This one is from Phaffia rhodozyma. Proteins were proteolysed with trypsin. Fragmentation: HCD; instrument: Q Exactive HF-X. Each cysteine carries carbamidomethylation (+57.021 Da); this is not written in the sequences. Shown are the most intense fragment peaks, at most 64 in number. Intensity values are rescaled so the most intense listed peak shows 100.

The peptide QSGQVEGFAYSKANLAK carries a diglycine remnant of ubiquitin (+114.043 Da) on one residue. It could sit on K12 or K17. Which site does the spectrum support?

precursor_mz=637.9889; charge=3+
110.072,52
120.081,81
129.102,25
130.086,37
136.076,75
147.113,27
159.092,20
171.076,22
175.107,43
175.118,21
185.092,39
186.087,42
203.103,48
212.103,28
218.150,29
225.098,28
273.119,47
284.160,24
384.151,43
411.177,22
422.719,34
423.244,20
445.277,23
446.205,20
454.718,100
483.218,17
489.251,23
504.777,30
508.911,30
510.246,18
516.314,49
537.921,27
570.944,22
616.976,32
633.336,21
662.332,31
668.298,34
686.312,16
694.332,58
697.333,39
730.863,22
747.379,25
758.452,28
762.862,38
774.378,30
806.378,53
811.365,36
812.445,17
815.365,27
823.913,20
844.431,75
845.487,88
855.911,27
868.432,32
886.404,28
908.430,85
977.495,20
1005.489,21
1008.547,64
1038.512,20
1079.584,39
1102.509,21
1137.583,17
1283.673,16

The modification lies on K12, hence QSGQVEGFAYSK[+114.0429]ANLAK. The observation of y1 at 147.113, y2 at 218.150 and y5 at 516.314 is consistent with K12 and inconsistent with K17.

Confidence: very high
What each peak is:
120.08 → immonium F
129.10 → y1-H2O
130.09 → y1-NH3
136.08 → immonium Y
147.11 → y1
218.15 → y2
273.12 → b3
384.15 → b4-NH3
423.24 → y7²⁺
445.28 → y4
483.22 → b5-NH3
504.78 → y8²⁺
516.31 → y5
633.34 → y11-H2O²⁺
668.30 → b7-H2O
686.31 → b7
758.45 → y6
815.37 → b8-H2O
845.49 → y7
886.40 → b9-H2O
1008.55 → y8
1079.58 → y9
1283.67 → y11
Likely also present: TTVSHWVGHPNFEM[+15.9949]VR, 3+, precursor 638.31. Ions: y1 175.12, b2 203.10, y5 697.33, b8 868.43, y7 908.43, b9 1005.49, y9 1102.51